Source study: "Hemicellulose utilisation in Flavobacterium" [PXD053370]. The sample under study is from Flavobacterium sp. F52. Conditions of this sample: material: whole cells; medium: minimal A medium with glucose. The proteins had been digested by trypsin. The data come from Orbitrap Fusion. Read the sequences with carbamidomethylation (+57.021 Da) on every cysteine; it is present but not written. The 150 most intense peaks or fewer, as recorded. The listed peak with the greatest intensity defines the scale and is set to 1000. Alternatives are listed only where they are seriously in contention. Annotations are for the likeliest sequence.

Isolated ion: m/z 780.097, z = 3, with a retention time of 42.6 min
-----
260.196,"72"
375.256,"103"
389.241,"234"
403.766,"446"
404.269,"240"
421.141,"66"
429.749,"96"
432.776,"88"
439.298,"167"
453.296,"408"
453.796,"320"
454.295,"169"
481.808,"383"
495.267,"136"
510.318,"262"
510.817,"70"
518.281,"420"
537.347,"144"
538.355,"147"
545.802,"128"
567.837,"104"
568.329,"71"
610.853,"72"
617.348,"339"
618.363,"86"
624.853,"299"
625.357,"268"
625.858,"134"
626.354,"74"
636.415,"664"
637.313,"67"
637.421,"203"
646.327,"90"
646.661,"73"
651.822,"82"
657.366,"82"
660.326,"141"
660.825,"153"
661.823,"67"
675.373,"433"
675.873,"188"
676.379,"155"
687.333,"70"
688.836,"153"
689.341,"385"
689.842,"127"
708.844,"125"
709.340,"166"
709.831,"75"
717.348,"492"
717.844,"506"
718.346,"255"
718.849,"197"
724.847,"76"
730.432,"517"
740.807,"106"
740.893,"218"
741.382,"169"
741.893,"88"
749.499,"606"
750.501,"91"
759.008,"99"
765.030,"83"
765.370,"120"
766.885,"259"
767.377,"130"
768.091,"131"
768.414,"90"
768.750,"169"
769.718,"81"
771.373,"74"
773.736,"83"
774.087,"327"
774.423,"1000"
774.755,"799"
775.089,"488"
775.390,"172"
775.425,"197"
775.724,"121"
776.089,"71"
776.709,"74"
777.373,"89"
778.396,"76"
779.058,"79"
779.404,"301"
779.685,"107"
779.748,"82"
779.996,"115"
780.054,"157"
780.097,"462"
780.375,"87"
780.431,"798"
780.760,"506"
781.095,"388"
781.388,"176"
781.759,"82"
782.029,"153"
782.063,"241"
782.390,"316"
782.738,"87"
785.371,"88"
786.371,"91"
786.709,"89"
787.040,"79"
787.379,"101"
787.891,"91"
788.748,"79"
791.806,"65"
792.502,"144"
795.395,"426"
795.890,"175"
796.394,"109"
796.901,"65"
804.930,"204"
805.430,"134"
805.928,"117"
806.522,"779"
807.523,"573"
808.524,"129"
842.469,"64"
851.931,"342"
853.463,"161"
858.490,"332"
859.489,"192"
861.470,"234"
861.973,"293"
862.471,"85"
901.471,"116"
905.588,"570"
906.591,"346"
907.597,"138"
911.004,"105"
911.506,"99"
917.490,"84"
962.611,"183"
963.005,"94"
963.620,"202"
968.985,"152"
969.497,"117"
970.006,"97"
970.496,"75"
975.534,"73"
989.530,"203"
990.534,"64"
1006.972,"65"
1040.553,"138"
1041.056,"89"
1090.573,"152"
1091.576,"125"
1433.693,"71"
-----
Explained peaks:
260.196	y_2
389.241	y_3
518.281	y_4
617.348	y_5
730.432	y_6
858.490	y_7
429.749	y_7++
989.530	y_8
495.267	y_8++
1090.573	y_9
545.802	y_9++
660.326	y_11++
688.836	y_12++
1433.693	y_13
717.348	y_13++
766.885	y_14++
795.395	y_15++
851.931	y_16++
901.471	y_17++
537.347	b_5
636.415	b_6
749.499	b_7
375.256	b_7++
806.522	b_8
403.766	b_8++
905.588	b_9
453.296	b_9++
962.611	b_10
481.808	b_10++
510.318	b_11++
567.837	b_12++
624.853	b_13++
675.373	b_14++
740.893	b_15++
804.930	b_16++
861.470	b_17++
911.004	b_18++
975.534	b_19++
651.822	y_11-NH3++
708.844	y_13-NH3++
774.087	prec-H2O+++
774.423	prec-NH3+++
780.097	prec+++
404.269	b_8++ isotope
453.796	b_9++ isotope
454.295	b_9++ 2nd isotope
510.817	b_11++ isotope
625.357	b_13++ isotope
625.858	b_13++ 2nd isotope
626.354	b_13++ 3rd isotope
637.421	b_6 isotope
660.825	y_11++ isotope
675.873	b_14++ isotope
676.379	b_14++ 2nd isotope
709.340	y_13-NH3++ isotope
717.844	y_13++ isotope
718.346	y_13++ 2nd isotope
718.849	y_13++ 3rd isotope
750.501	b_7 isotope
774.755	prec-NH3+++ isotope
775.089	prec-NH3+++ 2nd isotope
775.425	prec-NH3+++ 3rd isotope
780.431	prec+++ isotope
780.760	prec+++ 2nd isotope
781.095	prec+++ 3rd isotope
795.890	y_15++ isotope
796.394	y_15++ 2nd isotope
796.901	y_15++ 3rd isotope
805.430	b_16++ isotope
805.928	b_16++ 2nd isotope
807.523	b_8 isotope
808.524	b_8 2nd isotope
859.489	y_7 isotope
861.973	b_17++ isotope
862.471	b_17++ 2nd isotope
906.591	b_9 isotope
907.597	b_9 2nd isotope
911.506	b_18++ isotope
963.620	b_10 isotope
990.534	y_8 isotope
1091.576	y_9 isotope
Rank 1: GRLPLVLGVGGN[+0.9840]NTMQIVEELK (confidence 0.65) / GRLPLVLGVGGNN[+0.9840]TMQIVEELK (confidence 0.35)
Observed mass: 2337.269 Da